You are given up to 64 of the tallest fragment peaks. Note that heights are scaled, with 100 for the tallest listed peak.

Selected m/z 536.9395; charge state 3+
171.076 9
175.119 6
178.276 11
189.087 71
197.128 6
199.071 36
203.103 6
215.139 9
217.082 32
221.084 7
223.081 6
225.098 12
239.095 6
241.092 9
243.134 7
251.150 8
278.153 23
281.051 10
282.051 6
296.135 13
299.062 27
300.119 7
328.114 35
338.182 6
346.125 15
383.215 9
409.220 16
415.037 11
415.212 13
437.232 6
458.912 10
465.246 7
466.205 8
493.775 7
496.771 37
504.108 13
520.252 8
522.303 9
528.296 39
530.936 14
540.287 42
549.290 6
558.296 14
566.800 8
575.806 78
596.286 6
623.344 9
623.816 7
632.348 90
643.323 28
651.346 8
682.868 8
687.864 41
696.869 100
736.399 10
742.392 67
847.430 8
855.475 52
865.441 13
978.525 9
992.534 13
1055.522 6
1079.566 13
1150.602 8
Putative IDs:
* DTELASHIVDLHMK [0.99]
PTMs: none
Calculated monoisotopic mass: 1607.7977 Da
Error: -0.7 ppm
Matched intensity: 76%
Protein: DNA replication licensing factor MCM6 (MCM6, P53091)
Position in protein: 724-737
Precursor neutral mass: 1607.797 Da
Order not fixed by the main ion series: D1-T2, M13-K14
Annotation:
278.153 y2
415.212 y3
528.296 y4
643.323 y5
742.392 y6
855.475 y7
992.534 y8
496.771 y8²⁺
1079.566 y9
540.287 y9²⁺
1150.602 y10
575.806 y10²⁺
632.348 y11²⁺
696.869 y12²⁺
217.082 b2
346.125 b3
566.800 y10-H2O²⁺
623.344 y11-H2O²⁺
687.864 y12-H2O²⁺
199.071 b2-H2O
328.114 b3-H2O
189.087 a2
530.936 precursor-H2O³⁺
215.139 internal EL-CO
225.098 internal SH
243.134 internal EL
251.150 internal HI
296.135 internal ASH
338.182 internal SHI
409.220 internal LASH
465.246 internal HIVD

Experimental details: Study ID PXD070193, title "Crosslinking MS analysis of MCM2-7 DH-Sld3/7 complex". Biological source: Saccharomyces cerevisiae. Recorded for this sample: run type: fraction series; material: purified MCM2-7 double hexamer-Sld3/Sld7 protein complex; treatment: BS3 crosslinking; dose: 5 mM BS3; extract: tryptic peptides, size exclusion enriched crosslinked peptides; fraction: SEC fraction 9. Protease used: trypsin. Spectra were acquired on Orbitrap Fusion Lumos.